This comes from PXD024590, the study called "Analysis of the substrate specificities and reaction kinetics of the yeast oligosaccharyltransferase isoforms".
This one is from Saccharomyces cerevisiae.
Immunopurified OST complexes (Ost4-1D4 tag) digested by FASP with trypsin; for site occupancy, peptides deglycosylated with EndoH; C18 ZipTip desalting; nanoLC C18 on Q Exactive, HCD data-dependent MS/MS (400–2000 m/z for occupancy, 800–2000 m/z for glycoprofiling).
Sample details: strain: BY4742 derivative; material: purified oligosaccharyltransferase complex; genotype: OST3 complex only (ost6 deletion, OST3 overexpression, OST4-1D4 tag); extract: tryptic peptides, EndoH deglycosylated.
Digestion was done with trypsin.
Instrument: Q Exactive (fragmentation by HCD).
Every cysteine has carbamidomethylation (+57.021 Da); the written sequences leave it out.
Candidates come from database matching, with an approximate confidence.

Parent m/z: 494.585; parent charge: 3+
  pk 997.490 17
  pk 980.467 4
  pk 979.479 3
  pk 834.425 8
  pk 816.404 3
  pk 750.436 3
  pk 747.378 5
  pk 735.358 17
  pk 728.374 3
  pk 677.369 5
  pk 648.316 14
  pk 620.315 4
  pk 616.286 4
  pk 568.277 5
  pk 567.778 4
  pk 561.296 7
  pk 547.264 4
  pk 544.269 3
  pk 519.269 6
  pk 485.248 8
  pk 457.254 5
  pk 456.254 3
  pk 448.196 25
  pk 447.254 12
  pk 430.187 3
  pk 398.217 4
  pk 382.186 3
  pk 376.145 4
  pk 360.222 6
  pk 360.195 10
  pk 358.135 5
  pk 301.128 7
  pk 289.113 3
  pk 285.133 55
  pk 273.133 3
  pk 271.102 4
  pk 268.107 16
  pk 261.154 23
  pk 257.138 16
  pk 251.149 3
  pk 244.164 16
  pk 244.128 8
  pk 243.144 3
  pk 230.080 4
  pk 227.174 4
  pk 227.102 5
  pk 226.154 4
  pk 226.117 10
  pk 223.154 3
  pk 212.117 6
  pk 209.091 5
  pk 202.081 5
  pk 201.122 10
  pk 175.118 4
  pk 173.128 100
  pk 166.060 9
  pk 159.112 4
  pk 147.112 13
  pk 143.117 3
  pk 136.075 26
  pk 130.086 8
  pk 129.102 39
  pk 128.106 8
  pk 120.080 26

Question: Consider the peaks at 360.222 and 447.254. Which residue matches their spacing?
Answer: Observed 87.032, residue mass 87.032, matched to serine (S).

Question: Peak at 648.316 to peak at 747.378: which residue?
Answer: They sit 99.062 apart, and that matches valine (V) (residue mass 99.068).

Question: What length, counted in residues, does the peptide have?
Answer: It has 13 residues.

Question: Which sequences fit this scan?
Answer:
- SIFHYVSSNSVNK - firm, 99%

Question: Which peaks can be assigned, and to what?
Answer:
120.080 imm(F)
129.102 y1-H2O
130.086 y1-NH3
136.075 imm(Y)
147.112 y1
173.128 a2
201.122 b2
202.081 int SN
243.144 y2-H2O
244.128 y2-NH3
257.138 int FH-CO
261.154 y2
271.102 int SSN-H2O
273.133 int HY-CO
285.133 int FH
289.113 int SSN
301.128 int HY
360.222 y3
376.145 int SSNS
398.217 int IFH
447.254 y4
448.196 int FHY
457.254 a4
485.248 b4
544.269 y5-NH3
547.264 int FHYV
561.296 y5
567.778 y10²⁺
568.277 y10²⁺ M+1
620.315 a5
648.316 b5
735.358 y7
747.378 b6
816.404 b7-H2O
979.479 y9-H2O
980.467 y9-NH3
997.490 y9

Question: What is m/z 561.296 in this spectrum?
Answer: Ion: y5. m/z: 561.296. Corresponds to the last 5 residues (NSVNK), charge 1+.

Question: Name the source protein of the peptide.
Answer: 1-phosphatidylinositol 3-phosphate 5-kinase FAB1 (FAB1, P34756), residues 506 to 518.

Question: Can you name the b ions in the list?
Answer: b2, b4, b5 and b6.

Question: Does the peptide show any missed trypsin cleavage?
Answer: Missed sites: 0.